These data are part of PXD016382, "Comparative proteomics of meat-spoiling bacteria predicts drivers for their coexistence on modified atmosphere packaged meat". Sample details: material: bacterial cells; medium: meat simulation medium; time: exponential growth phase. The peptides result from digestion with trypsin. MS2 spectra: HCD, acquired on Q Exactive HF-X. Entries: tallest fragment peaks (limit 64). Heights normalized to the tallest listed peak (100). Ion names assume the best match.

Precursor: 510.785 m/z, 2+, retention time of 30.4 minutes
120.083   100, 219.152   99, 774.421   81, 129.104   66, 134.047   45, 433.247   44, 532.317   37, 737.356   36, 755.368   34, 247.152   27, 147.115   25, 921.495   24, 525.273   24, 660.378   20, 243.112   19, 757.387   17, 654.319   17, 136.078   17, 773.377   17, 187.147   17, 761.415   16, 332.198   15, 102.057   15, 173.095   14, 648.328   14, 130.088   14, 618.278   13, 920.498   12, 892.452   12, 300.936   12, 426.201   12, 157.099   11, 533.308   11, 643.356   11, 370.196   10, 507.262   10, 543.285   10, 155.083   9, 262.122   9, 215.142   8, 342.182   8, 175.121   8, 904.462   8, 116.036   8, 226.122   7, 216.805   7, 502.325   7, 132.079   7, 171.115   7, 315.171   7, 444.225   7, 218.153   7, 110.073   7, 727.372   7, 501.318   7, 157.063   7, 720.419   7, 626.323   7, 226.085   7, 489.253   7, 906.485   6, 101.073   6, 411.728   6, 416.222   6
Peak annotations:
147.115 → y1 +K
218.153 → y2 +A
332.198 → y3 +N
433.247 → y4 +T
532.317 → y5 +V
660.378 → y6 +Q
774.421 → y7 +N
921.495 → y8 +F
489.253 → b4
129.104 → y1-H2O
130.088 → y1-NH3
315.171 → y3-NH3
416.222 → y4-NH3
643.356 → y6-NH3
904.462 → y8-NH3
219.152 → a2
243.112 → internal NQ
262.122 → internal FN
342.182 → internal NQV
101.073 → imm Q
120.083 → imm F
Hits:
1. VFNQVTNAK	very high, 99%
PTMs: none | Molecular formula: C45H73N13O14 | Matched intensity: 52% | Cleavages seen: 8 of 8 | Protein's organism: Carnobacterium divergens | Residues the ladder does not order: none